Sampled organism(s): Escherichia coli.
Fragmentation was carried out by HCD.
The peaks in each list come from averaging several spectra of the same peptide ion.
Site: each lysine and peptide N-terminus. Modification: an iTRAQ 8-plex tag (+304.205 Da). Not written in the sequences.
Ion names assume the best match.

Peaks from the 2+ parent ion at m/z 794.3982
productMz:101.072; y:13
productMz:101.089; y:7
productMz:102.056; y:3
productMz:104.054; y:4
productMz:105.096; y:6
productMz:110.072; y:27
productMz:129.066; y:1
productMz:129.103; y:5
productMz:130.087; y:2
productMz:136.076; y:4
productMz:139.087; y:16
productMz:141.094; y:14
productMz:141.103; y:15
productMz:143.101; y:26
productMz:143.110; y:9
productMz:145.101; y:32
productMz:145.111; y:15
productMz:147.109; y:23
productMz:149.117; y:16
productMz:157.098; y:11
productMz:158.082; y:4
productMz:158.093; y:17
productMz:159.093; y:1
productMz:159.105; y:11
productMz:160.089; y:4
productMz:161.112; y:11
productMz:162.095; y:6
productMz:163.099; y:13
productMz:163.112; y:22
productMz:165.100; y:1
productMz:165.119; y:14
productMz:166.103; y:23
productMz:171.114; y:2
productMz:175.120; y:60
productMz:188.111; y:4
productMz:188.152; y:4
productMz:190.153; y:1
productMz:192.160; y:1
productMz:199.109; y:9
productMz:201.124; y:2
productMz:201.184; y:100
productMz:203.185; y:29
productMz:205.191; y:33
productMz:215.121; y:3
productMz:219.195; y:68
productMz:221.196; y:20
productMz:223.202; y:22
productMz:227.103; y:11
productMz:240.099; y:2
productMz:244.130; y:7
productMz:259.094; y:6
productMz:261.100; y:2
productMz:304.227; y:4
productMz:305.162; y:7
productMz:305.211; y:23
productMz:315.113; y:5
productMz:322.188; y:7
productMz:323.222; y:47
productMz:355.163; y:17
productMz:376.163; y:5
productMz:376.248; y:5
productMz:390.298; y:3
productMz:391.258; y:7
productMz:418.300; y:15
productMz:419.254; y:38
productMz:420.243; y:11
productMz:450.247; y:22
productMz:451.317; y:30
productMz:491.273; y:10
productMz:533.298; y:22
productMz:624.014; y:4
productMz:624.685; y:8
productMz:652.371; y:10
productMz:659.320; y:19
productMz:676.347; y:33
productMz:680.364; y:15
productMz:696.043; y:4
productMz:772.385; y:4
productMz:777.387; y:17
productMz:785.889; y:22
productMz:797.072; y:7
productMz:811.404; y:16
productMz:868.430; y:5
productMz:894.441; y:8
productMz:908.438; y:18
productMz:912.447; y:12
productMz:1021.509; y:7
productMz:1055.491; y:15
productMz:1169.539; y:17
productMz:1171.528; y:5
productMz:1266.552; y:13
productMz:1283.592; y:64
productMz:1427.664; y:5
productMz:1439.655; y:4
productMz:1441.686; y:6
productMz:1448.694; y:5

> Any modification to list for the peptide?
None to report.

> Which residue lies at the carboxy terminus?
It is arginine (R).

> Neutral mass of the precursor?
1586.782 Da, the result of (m/z minus 1.00728) times 2.

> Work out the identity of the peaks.
m/z 175.120: y1 +R
m/z 322.188: y2 +F
m/z 450.247: y3 +Q
m/z 676.347: y5 +PE
m/z 777.387: y6 +T
m/z 908.438: y7 +M
m/z 1055.491: y8 +F
m/z 1169.539: y9 +N
m/z 419.254: b1 +N
m/z 533.298: b2 +N
m/z 680.364: b3 +F
m/z 811.404: b4 +M
m/z 912.447: b5 +T
m/z 158.093: y1-NH3
m/z 305.162: y2-NH3
m/z 659.320: y5-NH3
m/z 894.441: b5-H2O
m/z 391.258: a1
m/z 652.371: a3
m/z 785.889: precursor-NH3^2
m/z 355.163: int(PEQ)
m/z 101.072: immonium Q
m/z 102.056: immonium E
m/z 104.054: immonium M
m/z 305.211: cleaved tag
m/z 159.093: y1-NH3+i

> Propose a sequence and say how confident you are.
* NNFMTPEQFR, high, 99%

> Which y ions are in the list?
y1, y2, y3, y5, y6, y7, y8 and y9.